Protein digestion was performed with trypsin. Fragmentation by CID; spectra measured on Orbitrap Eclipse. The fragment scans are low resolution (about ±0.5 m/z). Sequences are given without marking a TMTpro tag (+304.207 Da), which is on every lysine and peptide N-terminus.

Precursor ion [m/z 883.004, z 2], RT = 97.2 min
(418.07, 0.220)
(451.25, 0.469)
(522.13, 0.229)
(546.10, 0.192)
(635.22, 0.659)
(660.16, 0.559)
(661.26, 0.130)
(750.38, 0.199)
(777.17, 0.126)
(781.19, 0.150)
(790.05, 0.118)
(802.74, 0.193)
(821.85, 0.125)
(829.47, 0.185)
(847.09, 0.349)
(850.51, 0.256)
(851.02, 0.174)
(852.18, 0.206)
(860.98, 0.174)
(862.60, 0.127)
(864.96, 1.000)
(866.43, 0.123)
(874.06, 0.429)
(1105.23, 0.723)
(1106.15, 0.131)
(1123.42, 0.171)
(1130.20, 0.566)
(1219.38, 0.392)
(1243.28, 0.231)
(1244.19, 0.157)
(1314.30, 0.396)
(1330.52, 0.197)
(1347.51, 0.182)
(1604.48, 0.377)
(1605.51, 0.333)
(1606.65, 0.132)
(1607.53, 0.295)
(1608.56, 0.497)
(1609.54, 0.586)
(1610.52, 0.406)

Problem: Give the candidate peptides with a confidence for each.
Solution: LQNPEEDIAK 0.99

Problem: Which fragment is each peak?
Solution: 1105.23 y7; 635.22 y3; 1130.20 b7; 660.16 b3; 451.25 y1; 874.06 precursor-18(2+); 1314.30 b9; 1219.38 y8; 1243.28 b8; 522.13 y2; 418.07 b1; 750.38 y4; 1330.52 y9-17; 546.10 b2; 1347.51 y9; 1244.19 b8 13C; 1106.15 y7 13C; 661.26 b3 13C